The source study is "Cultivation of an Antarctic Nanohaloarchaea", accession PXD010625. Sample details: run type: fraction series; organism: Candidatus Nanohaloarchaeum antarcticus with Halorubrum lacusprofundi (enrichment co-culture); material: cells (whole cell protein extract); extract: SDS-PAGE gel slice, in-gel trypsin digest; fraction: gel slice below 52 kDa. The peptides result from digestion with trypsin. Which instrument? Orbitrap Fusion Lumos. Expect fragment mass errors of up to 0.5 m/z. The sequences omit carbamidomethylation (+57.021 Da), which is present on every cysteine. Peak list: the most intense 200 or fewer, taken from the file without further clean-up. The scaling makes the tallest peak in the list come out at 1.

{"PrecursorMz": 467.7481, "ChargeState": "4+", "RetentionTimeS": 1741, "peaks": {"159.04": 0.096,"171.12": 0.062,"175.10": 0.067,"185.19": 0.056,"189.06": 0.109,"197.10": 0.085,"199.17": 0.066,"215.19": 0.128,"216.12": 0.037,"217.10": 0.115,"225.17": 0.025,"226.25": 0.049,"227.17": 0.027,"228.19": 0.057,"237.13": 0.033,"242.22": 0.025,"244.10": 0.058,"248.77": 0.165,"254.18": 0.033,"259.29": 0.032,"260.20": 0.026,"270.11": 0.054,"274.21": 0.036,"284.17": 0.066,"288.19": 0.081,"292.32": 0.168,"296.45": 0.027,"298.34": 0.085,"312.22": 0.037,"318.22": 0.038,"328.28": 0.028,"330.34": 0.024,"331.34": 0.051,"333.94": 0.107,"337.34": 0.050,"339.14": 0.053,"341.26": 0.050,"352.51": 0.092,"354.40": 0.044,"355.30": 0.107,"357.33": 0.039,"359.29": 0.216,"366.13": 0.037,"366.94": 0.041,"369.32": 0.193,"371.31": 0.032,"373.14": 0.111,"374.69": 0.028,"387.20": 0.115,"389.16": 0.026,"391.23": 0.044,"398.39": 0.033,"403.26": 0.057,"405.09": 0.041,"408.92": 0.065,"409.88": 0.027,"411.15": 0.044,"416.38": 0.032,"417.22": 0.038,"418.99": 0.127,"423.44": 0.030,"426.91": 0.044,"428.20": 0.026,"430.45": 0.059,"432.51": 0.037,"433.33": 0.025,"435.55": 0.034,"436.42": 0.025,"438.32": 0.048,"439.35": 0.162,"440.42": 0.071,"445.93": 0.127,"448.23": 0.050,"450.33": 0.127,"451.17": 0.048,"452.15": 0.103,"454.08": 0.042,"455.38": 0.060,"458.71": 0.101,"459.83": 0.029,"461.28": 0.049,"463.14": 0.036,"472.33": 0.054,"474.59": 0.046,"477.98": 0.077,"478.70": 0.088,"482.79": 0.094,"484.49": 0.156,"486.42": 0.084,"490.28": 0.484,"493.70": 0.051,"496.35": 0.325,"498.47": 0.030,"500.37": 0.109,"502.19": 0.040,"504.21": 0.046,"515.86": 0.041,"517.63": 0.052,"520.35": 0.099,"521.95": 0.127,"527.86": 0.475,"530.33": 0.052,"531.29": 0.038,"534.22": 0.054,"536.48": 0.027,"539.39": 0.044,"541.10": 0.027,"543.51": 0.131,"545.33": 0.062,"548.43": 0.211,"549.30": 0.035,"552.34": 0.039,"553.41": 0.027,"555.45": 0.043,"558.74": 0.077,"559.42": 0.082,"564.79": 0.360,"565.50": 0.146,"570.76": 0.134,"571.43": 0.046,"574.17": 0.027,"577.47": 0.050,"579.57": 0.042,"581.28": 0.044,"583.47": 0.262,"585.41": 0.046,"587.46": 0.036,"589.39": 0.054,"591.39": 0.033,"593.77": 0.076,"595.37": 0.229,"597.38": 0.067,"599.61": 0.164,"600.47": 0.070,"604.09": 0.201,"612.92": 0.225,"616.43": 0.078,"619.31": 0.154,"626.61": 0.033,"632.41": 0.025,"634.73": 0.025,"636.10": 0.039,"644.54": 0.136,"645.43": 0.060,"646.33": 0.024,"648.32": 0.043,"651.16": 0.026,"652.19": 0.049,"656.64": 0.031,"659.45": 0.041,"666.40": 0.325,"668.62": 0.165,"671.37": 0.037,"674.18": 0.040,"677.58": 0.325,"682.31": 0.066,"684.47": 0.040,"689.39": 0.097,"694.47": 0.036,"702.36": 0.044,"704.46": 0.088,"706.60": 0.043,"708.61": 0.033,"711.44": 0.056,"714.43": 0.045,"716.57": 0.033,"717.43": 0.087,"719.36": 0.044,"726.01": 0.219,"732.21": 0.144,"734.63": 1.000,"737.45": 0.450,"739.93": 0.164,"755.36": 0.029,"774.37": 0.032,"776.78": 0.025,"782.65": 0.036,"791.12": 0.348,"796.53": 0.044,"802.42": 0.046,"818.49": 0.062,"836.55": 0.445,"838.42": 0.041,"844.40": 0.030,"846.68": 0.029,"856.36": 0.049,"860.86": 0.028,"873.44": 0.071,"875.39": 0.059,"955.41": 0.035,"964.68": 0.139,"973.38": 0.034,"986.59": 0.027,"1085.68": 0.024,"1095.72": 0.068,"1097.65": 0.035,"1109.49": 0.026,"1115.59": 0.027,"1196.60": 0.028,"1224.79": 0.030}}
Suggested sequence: ASEINEEMKVAAVHAIR, 99%
Mods: none | Calculated mass: 1866.9622 Da | Mass error: +0.6 ppm | Explained intensity: 37% | Backbone bonds with an ion: 14 of 16 | Measured neutral mass: 1866.963 Da | Order not fixed by the main ion series: A1-S2, E3-I4
Annotation: 159.04 [b2], 175.10 [y1], 248.77 [y4(2+)], 288.19 [y2], 298.34 [y5(2+)], 333.94 [y6(2+)], 359.29 [y3], 369.32 [y7(2+)], 418.99 [y8(2+)], 482.79 [y9(2+)], 490.28 [y13(3+)], 496.35 [y4], 527.86 [y14(3+) or b15(3+)], 548.43 [y10(2+)], 595.37 [y5], 612.92 [y11(2+)], 666.40 [y6], 677.58 [y12(2+)], 734.63 [y13(2+)], 737.45 [y7], 791.12 [y14(2+) or b15(2+)], 836.55 [y8], 964.68 [y9], 1095.72 [y10], 1224.79 [y11]